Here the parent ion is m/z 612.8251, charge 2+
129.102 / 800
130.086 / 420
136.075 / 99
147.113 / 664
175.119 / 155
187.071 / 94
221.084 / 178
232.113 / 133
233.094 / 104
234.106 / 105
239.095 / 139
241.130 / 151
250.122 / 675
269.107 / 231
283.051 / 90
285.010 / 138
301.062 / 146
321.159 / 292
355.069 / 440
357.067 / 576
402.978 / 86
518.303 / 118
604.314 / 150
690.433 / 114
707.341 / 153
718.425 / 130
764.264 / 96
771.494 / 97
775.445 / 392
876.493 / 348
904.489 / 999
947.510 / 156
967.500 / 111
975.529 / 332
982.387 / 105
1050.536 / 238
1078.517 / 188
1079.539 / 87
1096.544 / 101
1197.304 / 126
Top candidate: TRFISLGEACK
Conf.: firm
Modifications: none
Molecular formula: C53H89N15O16S
Monoisotopic mass: 1223.6332 Da
Precursor mass error: +2.0 ppm
Share of listed intensity explained: 63%
Bonds covered: 7 of 10
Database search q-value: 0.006
Measured neutral mass: 1223.636 Da
Order not fixed by the main ion series: T1-R2, F3-I4, S5-L6
Peak identities: 147.113: y1 | 250.122: y2 | 321.159: y3 | 707.341: y7 | 967.500: y9 | 518.303: b4 | 718.425: b6 | 775.445: b7 | 904.489: b8 | 975.529: b9 | 129.102: y1-H2O | 130.086: y1-NH3 | 232.113: y2-H2O | 233.094: y2-NH3 | 241.130: b2-NH3 | 690.433: a6 | 876.493: a8 | 604.314: p-NH3++ | 187.071: int GE

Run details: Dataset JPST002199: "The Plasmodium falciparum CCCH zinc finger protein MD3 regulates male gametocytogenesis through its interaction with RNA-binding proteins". Recorded for this sample: organism: Plasmodium falciparum. Cleavage enzyme: trypsin. The fragments were produced by HCD.